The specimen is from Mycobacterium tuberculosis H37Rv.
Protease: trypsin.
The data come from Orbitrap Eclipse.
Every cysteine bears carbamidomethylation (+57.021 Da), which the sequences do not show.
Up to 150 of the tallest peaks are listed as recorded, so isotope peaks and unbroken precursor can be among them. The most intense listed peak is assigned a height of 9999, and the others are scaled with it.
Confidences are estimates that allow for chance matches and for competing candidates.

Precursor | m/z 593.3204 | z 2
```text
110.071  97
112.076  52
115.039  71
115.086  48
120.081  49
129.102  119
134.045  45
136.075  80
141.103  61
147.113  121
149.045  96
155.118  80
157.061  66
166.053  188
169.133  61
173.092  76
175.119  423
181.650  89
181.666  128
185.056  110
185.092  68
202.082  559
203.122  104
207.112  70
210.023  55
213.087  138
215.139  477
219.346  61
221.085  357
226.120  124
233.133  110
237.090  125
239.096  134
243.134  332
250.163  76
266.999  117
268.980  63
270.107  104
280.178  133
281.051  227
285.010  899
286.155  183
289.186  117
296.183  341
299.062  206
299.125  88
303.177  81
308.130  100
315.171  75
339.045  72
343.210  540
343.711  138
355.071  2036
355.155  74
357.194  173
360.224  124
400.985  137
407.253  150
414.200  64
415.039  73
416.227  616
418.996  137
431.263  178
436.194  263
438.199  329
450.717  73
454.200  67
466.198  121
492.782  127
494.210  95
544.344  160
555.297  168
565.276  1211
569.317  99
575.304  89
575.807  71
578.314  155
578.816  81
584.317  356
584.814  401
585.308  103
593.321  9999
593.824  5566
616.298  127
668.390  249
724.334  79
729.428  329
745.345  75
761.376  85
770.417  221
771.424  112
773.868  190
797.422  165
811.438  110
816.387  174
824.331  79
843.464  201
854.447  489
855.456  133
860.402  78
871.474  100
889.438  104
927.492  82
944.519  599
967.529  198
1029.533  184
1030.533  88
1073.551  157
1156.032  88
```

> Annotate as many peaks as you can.
ion	m/z
y(1) +R	175.119
y(4) +PGS	416.227
y(6)^2 +LR	343.210
y(8) +GE	871.474
y(9)^2 +L	492.782
b(2) +SN	202.082
b(3) +L	315.171
b(7)	770.417
y(5)-NH3	555.297
y(6)-NH3	668.390
y(7)-NH3	797.422
y(8)-NH3	854.447
y(9)-NH3	967.529
b(2)-NH3	185.056
b(4)-NH3	355.155
parent-H2O^2	584.317
parent-NH3^2	584.814
parent^2	593.321
NLGE internal	414.200
y(6)^2 13C	343.711
parent^2 13C	593.824
b(7) 13C	771.424
y(8)-NH3 13C	855.456

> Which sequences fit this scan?
SNLGELRPGSR
Confidence: 98%

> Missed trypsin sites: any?
None.

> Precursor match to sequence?
The m/z calculates to 593.3204, so the error is +0.1 ppm.